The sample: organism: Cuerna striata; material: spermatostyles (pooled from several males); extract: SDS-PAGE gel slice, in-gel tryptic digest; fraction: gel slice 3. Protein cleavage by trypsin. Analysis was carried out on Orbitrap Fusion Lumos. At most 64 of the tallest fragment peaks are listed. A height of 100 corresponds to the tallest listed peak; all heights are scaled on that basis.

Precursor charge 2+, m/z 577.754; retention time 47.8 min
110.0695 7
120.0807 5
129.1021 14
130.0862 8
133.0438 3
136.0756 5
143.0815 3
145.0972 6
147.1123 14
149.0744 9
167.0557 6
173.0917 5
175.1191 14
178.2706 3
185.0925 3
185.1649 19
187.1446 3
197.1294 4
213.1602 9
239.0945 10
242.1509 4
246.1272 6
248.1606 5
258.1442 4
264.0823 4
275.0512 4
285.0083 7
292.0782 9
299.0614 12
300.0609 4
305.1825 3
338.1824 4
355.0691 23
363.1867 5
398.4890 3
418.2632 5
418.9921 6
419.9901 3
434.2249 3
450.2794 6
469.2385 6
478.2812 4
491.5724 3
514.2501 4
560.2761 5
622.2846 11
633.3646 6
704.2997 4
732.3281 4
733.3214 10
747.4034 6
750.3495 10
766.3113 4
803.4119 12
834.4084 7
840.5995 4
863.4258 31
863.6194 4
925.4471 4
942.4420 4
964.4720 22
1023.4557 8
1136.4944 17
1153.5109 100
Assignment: MC(cam)LQC(cam)DVTK (near certain, 99%)
Modified residues: carbamidomethylation on C2 and carbamidomethylation on C5
Calculated mass: 1153.4930 Da
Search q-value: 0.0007
Measured neutral mass: 1153.493 Da
Order taken from the database: C5-V7
Peak labels: 863.4258 -> y7 | 129.1021 -> y1-H2O | 147.1123 -> y1 | 622.2846 -> y5 | 750.3495 -> y6 | 733.3214 -> y6-NH3 | 292.0782 -> b2 | 130.0862 -> y1-NH3 | 1023.4557 -> y8 | 248.1606 -> y2 | 732.3281 -> y6-H2O | 264.0823 -> a2 | 133.0438 -> imm(C(cam))